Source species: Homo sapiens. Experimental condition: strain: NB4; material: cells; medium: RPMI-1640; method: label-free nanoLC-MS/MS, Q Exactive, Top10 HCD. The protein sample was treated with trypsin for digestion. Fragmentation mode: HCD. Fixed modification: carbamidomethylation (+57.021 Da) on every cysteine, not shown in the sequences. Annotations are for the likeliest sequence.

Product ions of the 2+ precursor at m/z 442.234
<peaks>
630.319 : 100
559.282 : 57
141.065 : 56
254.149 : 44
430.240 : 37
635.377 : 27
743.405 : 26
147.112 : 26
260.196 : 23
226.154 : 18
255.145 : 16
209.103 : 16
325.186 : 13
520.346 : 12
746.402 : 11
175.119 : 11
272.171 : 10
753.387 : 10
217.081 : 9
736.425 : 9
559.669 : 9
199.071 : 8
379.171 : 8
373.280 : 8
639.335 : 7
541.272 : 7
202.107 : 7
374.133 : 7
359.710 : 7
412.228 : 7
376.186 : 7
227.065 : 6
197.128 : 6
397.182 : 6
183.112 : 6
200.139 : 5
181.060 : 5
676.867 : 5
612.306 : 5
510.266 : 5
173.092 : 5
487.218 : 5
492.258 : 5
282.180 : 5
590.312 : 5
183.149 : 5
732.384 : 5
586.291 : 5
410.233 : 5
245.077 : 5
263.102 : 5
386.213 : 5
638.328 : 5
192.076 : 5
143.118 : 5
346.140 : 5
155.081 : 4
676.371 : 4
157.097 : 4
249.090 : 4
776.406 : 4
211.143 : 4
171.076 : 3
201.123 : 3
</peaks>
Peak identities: 141.065 b1; 175.119 y1; 226.154 a2; 254.149 b2; 255.145 y2-NH3; 272.171 y2; 325.186 b3; 412.228 y4-H2O; 430.240 y4; 541.272 y5-H2O; 559.282 y5; 630.319 y6; 743.405 y7
Best match: [Carbamyl]-PLAEGTPR - 0.99
Backbone bonds with an ion: 6 of 7
Measured neutral mass: 882.453 Da
Order not shown by the fragments: G5-T6